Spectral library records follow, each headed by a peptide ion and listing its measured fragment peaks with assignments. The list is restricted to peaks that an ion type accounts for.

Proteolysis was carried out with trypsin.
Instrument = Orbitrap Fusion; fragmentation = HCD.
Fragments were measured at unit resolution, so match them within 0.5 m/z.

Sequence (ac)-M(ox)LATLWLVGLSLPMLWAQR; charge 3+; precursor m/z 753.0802
175.09; 45% y1
303.19; 21% y2 or b2
374.09; 24% b3 or y3
507.82; 28% y8(2+)
551.27; 41% y9(2+)
636.37; 74% y11(2+)
835.33; 44% y14(2+)
942.66; 40% y16(2+) or b16(2+)
1014.56; 40% y8
1015.63; 27% y8+i
1101.53; 100% y9
1102.57; 38% y9+i
1214.73; 20% y10
1271.74; 52% y11
1272.68; 26% y11+i
Estimated confidence: very likely, 95%

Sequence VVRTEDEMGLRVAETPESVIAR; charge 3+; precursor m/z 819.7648
171.08; 44% a2
175.06; 42% y1
327.05; 10% a3
342.10; 10% y3-NH3
355.18; 18% b3
458.48; 14% y4
545.40; 18% y5
643.75; 19% b11(2+)
667.42; 50% b18(3+)
700.33; 83% b6
701.21; 39% b6+i
771.37; 27% y7
793.46; 43% b14(2+)
814.00; 50% prec-H2O(3+)
879.58; 100% y16(2+)
936.78; 22% y17(2+)
957.03; 29% b17(2+)
1000.65; 33% b18(2+)
1001.63; 45% y9 or y18(2+)
1051.99; 47% y19(2+)
1072.50; 19% y10
1142.21; 44% b21(2+)
1171.53; 27% y11
Estimated confidence: near certain, 99%

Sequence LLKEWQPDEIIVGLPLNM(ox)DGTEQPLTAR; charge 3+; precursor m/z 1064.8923
175.12; 14% y1
227.08; 12% b2
228.12; 12% y2-H2O
347.10; 19% y3
557.28; 47% y5
558.26; 15% y5+i
685.28; 36% y6
780.01; 100% y14(2+)
798.36; 20% b6
866.45; 12% b15(2+)
970.88; 12% y18(2+)
972.46; 21% y9
1087.59; 25% y10
1140.57; 13% y21-H2O(2+)
1181.13; 13% b21-H2O(2+)
1190.10; 13% b21(2+)
1234.41; 22% y11
1348.61; 17% y12 or b11-NH3
1365.67; 15% b11
1464.65; 14% b12
1558.66; 33% y14
1559.70; 34% y14+i
1634.84; 15% b14
Estimated confidence: near certain, 99%